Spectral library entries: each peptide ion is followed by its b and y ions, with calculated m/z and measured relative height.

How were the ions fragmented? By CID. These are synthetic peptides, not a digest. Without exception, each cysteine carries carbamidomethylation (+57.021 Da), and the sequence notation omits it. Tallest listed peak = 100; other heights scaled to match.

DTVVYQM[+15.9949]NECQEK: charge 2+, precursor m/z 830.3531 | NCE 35
276.155 ... 17 (y_2) | 316.150 ... 59 (b_3) | 404.169 ... 18 (y_6²⁺) | 404.214 ... 18 (y_3) | 415.219 ... 89 (b_4) |
541.716 ... 25 (y_8²⁺) | 564.245 ... 79 (y_4) | 578.282 ... 41 (b_5) | 693.287 ... 34 (y_5) | 706.341 ... 23 (b_6) |
807.330 ... 77 (y_6) | 853.376 ... 25 (b_7) | 954.366 ... 82 (y_7) | 967.419 ... 9 (b_8) | 1082.424 ... 97 (y_8) |
1096.462 ... 25 (b_9) | 1245.487 ... 100 (y_9) | 1256.492 ... 9 (b_10) | 1344.556 ... 18 (y_10) | 1384.551 ... 5 (b_11) |
1443.624 ... 1 (y_11) | 1513.593 ... 4 (b_12)

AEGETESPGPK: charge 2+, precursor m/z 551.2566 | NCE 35
201.087 ... 40 (b_2) | 244.166 ... 6 (y_2) | 258.108 ... 8 (b_3) | 387.151 ... 26 (b_4) | 398.240 ... 4 (y_4) |
451.217 ... 15 (y_9²⁺) | 485.272 ... 48 (y_5) | 488.199 ... 13 (b_5) | 515.738 ... 34 (y_10²⁺) | 614.314 ... 24 (y_6) |
704.273 ... 17 (b_7) | 715.362 ... 86 (y_7) | 844.405 ... 8 (y_8) | 858.348 ... 4 (b_9) | 901.426 ... 100 (y_9)

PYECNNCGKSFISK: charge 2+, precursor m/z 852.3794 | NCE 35
261.123 ... 15 (b_2) | 347.229 ... 23 (y_3) | 390.166 ... 37 (b_3) | 494.297 ... 27 (y_4) | 520.763 ... 3 (y_9²⁺) |
550.197 ... 23 (b_4) | 562.218 ... 2 (b_9²⁺) | 581.329 ... 87 (y_5) | 605.734 ... 4 (b_10²⁺) | 657.800 ... 47 (y_11²⁺) |
664.240 ... 23 (b_5) | 679.269 ... 10 (b_11²⁺) | 709.424 ... 21 (y_6) | 722.321 ... 100 (y_12²⁺) | 735.811 ... 10 (b_12²⁺) |
766.446 ... 50 (y_7) | 778.282 ... 27 (b_6) | 779.327 ... 31 (b_13²⁺) | 803.853 ... 53 (y_13²⁺) | 926.476 ... 43 (y_8) |
938.313 ... 18 (b_7) | 995.335 ... 10 (b_8) | 1040.519 ... 40 (y_9) | 1123.430 ... 64 (b_9) | 1154.562 ... 50 (y_10) |
1210.462 ... 23 (b_10) | 1314.593 ... 66 (y_11) | 1357.530 ... 37 (b_11) | 1443.635 ... 30 (y_12) | 1470.614 ... 90 (b_12) |
1557.646 ... 11 (b_13) | 1606.699 ... 2 (y_13)

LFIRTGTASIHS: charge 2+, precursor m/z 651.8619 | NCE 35
243.109 ... 15 (y_2) | 261.160 ... 2 (b_2) | 308.158 ... 1 (y_6²⁺) | 356.193 ... 3 (y_3) | 374.244 ... 2 (b_3) |
387.193 ... 1 (y_8²⁺) | 395.235 ... 1 (b_7²⁺) | 443.225 ... 4 (y_4) | 465.244 ... 7 (y_9²⁺) | 474.269 ... 1 (b_9²⁺) |
514.262 ... 2 (y_5) | 521.786 ... 5 (y_10²⁺) | 530.345 ... 5 (b_4) | 595.320 ... 4 (y_11²⁺) | 599.341 ... 100 (b_11²⁺) |
615.310 ... 5 (y_6) | 631.393 ... 2 (b_5) | 672.331 ... 1 (y_7) | 688.414 ... 2 (b_6) | 773.379 ... 4 (y_8) |
789.462 ... 3 (b_7) | 860.499 ... 8 (b_8) | 929.480 ... 7 (y_9) | 947.531 ... 12 (b_9) | 1042.564 ... 8 (y_10) |
1060.615 ... 93 (b_10) | 1197.674 ... 1 (b_11)

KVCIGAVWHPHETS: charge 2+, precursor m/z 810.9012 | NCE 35
336.140 ... 1 (y_3) | 388.201 ... 2 (b_3) | 447.199 ... 3 (y_7²⁺) | 473.199 ... 14 (y_4) | 501.285 ... 10 (b_4) |
526.279 ... 1 (b_9²⁺) | 532.251 ... 1 (y_9²⁺) | 558.307 ... 2 (b_5) | 570.252 ... 53 (y_5) | 574.805 ... 1 (b_10²⁺) |
629.344 ... 14 (b_6) | 643.335 ... 20 (b_11²⁺) | 697.320 ... 12 (y_12²⁺) | 707.856 ... 43 (b_12²⁺) | 728.412 ... 20 (b_7) |
746.854 ... 15 (y_13²⁺) | 758.380 ... 34 (b_13²⁺) | 893.390 ... 25 (y_7) | 914.492 ... 26 (b_8) | 992.458 ... 15 (y_8) |
1051.551 ... 100 (b_9) | 1063.496 ... 9 (y_9) | 1120.517 ... 30 (y_10) | 1148.603 ... 3 (b_10) | 1233.601 ... 12 (y_11) |
1285.662 ... 2 (b_11) | 1393.632 ... 9 (y_12) | 1414.705 ... 1 (b_12) | 1492.700 ... 2 (y_13)

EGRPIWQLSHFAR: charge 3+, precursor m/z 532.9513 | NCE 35
172.090 ... 1 (b_3²⁺) | 175.119 ... 5 (y_1) | 187.071 ... 7 (b_2) | 197.116 ... 2 (y_3²⁺) | 246.156 ... 6 (y_2) |
265.645 ... 16 (y_4²⁺) | 277.158 ... 1 (b_5²⁺) | 309.161 ... 14 (y_5²⁺) | 343.172 ... 6 (b_3) | 365.703 ... 12 (y_6²⁺) |
370.198 ... 5 (b_6²⁺) | 393.224 ... 30 (y_3) | 429.733 ... 4 (y_7²⁺) | 434.227 ... 40 (b_7²⁺) | 440.225 ... 5 (b_4) |
490.769 ... 20 (b_8²⁺) | 530.283 ... 2 (y_4) | 534.285 ... 1 (b_9²⁺) | 553.309 ... 18 (b_5) | 602.815 ... 9 (b_10²⁺) |
617.315 ... 100 (y_5) | 627.841 ... 9 (y_10²⁺) | 676.349 ... 8 (b_11²⁺) | 711.867 ... 6 (b_12²⁺) | 730.399 ... 57 (y_6) |
734.402 ... 3 (y_12²⁺) | 739.389 ... 18 (b_6) | 858.458 ... 9 (y_7) | 867.447 ... 25 (b_7) | 980.531 ... 9 (b_8) |
1044.537 ... 1 (y_8) | 1067.563 ... 5 (b_9)

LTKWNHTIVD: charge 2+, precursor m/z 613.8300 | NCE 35
215.139 ... 8 (b_2) | 233.113 ... 19 (y_2) | 322.182 ... 6 (b_5²⁺) | 343.234 ... 4 (b_3) | 346.197 ... 3 (y_3) |
390.711 ... 15 (b_6²⁺) | 441.235 ... 25 (b_7²⁺) | 447.245 ... 7 (y_4) | 497.777 ... 67 (b_8²⁺) | 506.764 ... 80 (y_8²⁺) |
529.313 ... 26 (b_4) | 547.311 ... 100 (b_9²⁺) | 557.288 ... 77 (y_9²⁺) | 584.304 ... 22 (y_5) | 643.356 ... 9 (b_5) |
698.347 ... 11 (y_6) | 780.415 ... 33 (b_6) | 881.463 ... 19 (b_7) | 884.426 ... 26 (y_7) | 994.547 ... 41 (b_8) |
1012.521 ... 11 (y_8) | 1093.615 ... 2 (b_9) | 1113.569 ... 2 (y_9)

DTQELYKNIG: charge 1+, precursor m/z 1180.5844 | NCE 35
345.140 ... 1 (b_3) | 431.261 ... 6 (y_4) | 474.183 ... 6 (b_4) | 587.267 ... 13 (b_5) | 594.325 ... 8 (y_5) |
707.409 ... 3 (y_6) | 750.330 ... 27 (b_6) | 836.451 ... 2 (y_7) | 878.425 ... 5 (b_7) | 964.510 ... 1 (y_8) |
992.468 ... 35 (b_8) | 1065.557 ... 16 (y_9) | 1105.552 ... 100 (b_9)

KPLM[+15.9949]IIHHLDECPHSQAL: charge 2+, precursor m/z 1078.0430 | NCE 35
339.239 ... 1 (b_3) | 418.230 ... 3 (y_4) | 486.274 ... 3 (b_4) | 528.724 ... 1 (y_9²⁺) | 550.326 ... 1 (b_9²⁺) |
555.289 ... 9 (y_5) | 585.266 ... 1 (y_10²⁺) | 599.359 ... 3 (b_5) | 652.341 ... 38 (y_6) | 672.361 ... 4 (b_11²⁺) |
712.443 ... 9 (b_6) | 722.325 ... 3 (y_12²⁺) | 752.376 ... 9 (b_12²⁺) | 812.372 ... 24 (y_7) | 835.409 ... 9 (y_14²⁺) |
849.502 ... 17 (b_7) | 869.432 ... 32 (b_14²⁺) | 908.927 ... 25 (y_15²⁺) | 912.948 ... 23 (b_15²⁺) | 941.415 ... 99 (y_8) |
965.469 ... 35 (y_16²⁺) | 976.977 ... 44 (b_16²⁺) | 986.560 ... 13 (b_8) | 1012.496 ... 100 (b_17²⁺) | 1013.995 ... 43 (y_17²⁺) |
1056.442 ... 28 (y_9) | 1099.645 ... 15 (b_9) | 1169.526 ... 19 (y_10) | 1214.671 ... 70 (b_10) | 1306.584 ... 29 (y_11) |
1343.714 ... 25 (b_11) | 1443.643 ... 29 (y_12) | 1503.745 ... 22 (b_12) | 1556.727 ... 12 (y_13) | 1600.797 ... 3 (b_13) |
1669.812 ... 4 (y_14) | 1737.856 ... 2 (b_14) | 1816.847 ... 2 (y_15) | 1824.888 ... 1 (b_15) | 1929.931 ... 1 (y_16)

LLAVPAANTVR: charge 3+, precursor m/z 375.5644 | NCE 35
137.597 ... 1 (y_2²⁺) | 175.119 ... 32 (y_1) | 188.121 ... 1 (y_3²⁺) | 227.175 ... 100 (b_2) | 245.143 ... 6 (y_4²⁺) |
274.187 ... 16 (y_2) | 280.661 ... 4 (y_5²⁺) | 298.213 ... 18 (b_3) | 316.180 ... 3 (y_6²⁺) | 364.706 ... 23 (y_7²⁺) |
375.235 ... 1 (y_3) | 397.281 ... 21 (b_4) | 414.240 ... 4 (y_8²⁺) | 489.278 ... 15 (y_4) | 494.334 ... 8 (b_5) |
506.301 ... 3 (y_10²⁺) | 560.315 ... 3 (y_5) | 565.371 ... 36 (b_6) | 631.352 ... 1 (y_6) | 636.408 ... 10 (b_7) |
728.405 ... 1 (y_7) | 750.451 ... 1 (b_8)

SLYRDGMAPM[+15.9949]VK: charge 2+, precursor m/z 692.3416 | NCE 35
201.123 ... 1 (b_2) | 246.181 ... 7 (y_2) | 364.187 ... 1 (b_3) | 375.188 ... 1 (y_7²⁺) | 393.217 ... 5 (y_3) |
412.192 ... 1 (b_7²⁺) | 447.711 ... 1 (b_8²⁺) | 490.269 ... 38 (y_4) | 496.237 ... 8 (b_9²⁺) | 510.752 ... 3 (y_9²⁺) |
520.288 ... 8 (b_4) | 561.307 ... 20 (y_5) | 569.755 ... 9 (b_10²⁺) | 592.284 ... 12 (y_10²⁺) | 619.289 ... 7 (b_11²⁺) |
635.315 ... 37 (b_5) | 749.368 ... 22 (y_7) | 823.377 ... 21 (b_7) | 864.395 ... 7 (y_8) | 894.414 ... 100 (b_8) |
991.467 ... 4 (b_9) | 1020.497 ... 2 (y_9) | 1138.502 ... 15 (b_10) | 1183.560 ... 3 (y_10) | 1237.570 ... 19 (b_11) |
1296.644 ... 1 (y_11)

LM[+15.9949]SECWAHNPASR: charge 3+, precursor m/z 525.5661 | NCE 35
167.098 ... 1 (y_3²⁺) | 175.119 ... 1 (y_1) | 215.624 ... 1 (y_4²⁺) | 261.127 ... 10 (b_2) | 262.151 ... 1 (y_2) |
272.646 ... 1 (y_5²⁺) | 333.188 ... 1 (y_3) | 341.175 ... 3 (y_6²⁺) | 348.159 ... 1 (b_3) | 376.694 ... 2 (y_7²⁺) |
430.241 ... 12 (y_4) | 469.733 ... 3 (y_8²⁺) | 477.201 ... 1 (b_4) | 516.207 ... 7 (b_8²⁺) | 544.284 ... 7 (y_5) |
549.749 ... 11 (y_9²⁺) | 573.229 ... 6 (b_9²⁺) | 614.270 ... 5 (y_10²⁺) | 621.755 ... 1 (b_10²⁺) | 637.232 ... 1 (b_5) |
657.786 ... 100 (y_11²⁺) | 681.343 ... 5 (y_6) | 700.790 ... 1 (b_12²⁺) | 731.304 ... 25 (y_12²⁺) | 752.380 ... 2 (y_7) |
823.311 ... 1 (b_6) | 894.348 ... 1 (b_7) | 938.459 ... 1 (y_8) | 1031.407 ... 1 (b_8) | 1098.490 ... 1 (y_9) |
1145.450 ... 1 (b_9) | 1314.564 ... 1 (y_11)